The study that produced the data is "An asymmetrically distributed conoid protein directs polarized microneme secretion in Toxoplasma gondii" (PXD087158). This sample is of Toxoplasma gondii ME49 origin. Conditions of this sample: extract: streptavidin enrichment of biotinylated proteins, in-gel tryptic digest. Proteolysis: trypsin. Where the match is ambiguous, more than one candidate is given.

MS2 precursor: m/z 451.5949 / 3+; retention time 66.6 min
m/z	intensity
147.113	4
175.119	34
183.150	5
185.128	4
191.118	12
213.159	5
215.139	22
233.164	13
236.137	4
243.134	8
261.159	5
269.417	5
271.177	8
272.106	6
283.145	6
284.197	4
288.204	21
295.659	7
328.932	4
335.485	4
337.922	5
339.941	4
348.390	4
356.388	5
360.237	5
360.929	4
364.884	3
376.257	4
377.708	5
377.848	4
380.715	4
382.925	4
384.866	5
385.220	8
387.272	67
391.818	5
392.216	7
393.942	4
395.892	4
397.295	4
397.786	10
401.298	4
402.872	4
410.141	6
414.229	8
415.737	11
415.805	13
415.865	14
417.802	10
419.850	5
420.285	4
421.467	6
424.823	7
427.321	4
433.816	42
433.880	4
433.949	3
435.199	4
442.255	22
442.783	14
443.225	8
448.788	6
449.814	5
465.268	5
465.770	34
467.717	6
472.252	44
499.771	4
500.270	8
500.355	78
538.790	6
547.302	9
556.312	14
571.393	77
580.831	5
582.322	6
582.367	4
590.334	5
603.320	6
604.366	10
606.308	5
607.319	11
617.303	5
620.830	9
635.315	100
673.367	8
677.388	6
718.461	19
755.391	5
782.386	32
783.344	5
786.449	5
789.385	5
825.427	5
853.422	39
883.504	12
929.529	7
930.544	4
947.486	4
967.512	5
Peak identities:
y1 +R	175.119
y2 +L	288.204
y3 +V	387.272
y4 +L	500.355
y5 +A	571.393
y6 +F	718.461
b3 +RLD	385.220
b4 +S	472.252
b5 +Y	635.315
b6 +F	782.386
b7 +A	853.422
y2-NH3	271.177
b5-H2O	617.303
b10-H2O^2	580.831
a5	607.319
a7	825.427
int. AL	185.128
int. LV	213.159
int. ALV	284.197
Leading candidate: RLDSYFALVLR
Confidence: 99%
Not ruled out: nothing close
Modified residues: none; Mass error: +1.2 ppm; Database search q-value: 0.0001; Taxon: Toxoplasma gondii; Observed mass: 1351.763 Da